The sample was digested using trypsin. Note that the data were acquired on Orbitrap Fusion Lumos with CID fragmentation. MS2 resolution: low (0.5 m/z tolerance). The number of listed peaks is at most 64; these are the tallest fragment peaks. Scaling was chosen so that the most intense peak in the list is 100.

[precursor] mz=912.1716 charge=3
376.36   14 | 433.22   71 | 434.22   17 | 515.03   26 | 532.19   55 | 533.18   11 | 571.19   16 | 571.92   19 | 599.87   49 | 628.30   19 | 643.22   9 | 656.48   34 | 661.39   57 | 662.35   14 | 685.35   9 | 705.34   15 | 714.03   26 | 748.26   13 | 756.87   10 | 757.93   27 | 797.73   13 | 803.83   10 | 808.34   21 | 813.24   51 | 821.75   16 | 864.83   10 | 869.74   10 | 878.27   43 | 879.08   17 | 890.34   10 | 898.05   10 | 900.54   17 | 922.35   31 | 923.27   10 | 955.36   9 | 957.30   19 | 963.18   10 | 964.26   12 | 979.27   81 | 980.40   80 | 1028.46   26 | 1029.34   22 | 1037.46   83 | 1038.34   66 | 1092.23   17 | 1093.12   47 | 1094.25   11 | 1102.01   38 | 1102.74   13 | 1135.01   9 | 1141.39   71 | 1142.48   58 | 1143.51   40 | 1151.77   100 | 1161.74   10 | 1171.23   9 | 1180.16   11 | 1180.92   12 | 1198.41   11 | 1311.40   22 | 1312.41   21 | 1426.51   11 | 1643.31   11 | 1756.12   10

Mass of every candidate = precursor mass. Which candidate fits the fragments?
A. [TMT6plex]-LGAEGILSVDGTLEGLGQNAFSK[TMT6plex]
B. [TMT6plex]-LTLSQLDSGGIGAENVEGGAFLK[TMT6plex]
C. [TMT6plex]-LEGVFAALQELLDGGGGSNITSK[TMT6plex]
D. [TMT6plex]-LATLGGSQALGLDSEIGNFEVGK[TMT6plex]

It is D, [TMT6plex]-LATLGGSQALGLDSEIGNFEVGK[TMT6plex]. In terms of matched b and y ions, the counts are 5 for A, 2 for B, 4 for C and 20 for D.

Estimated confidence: near certain
Matched peaks: 376.36 y1, 433.22 y2, 532.19 y3, 661.39 y4, 808.34 y5, 922.35 y6, 979.27 y7, 1092.23 y8, 797.73 y13++, 628.30 b4, 685.35 b5, 957.30 b8, 1028.46 b9, 1141.39 b10, 1198.41 b11, 599.87 b11++, 656.48 b12++, 1426.51 b13, 714.03 b13++, 821.75 b15++, 878.27 b16++, 964.26 b18++, 1037.46 b19++, 1102.01 b20++, 1151.77 b21++, 1180.16 b22++, 643.22 y4-H2O, 748.26 b14-H2O++, 898.05 b17-H2O++, 1093.12 b20-H2O++, 1171.23 b22-H2O++, 434.22 y2 isotope, 533.18 y3 isotope, 662.35 y4 isotope, 923.27 y6 isotope, 1142.48 b10 isotope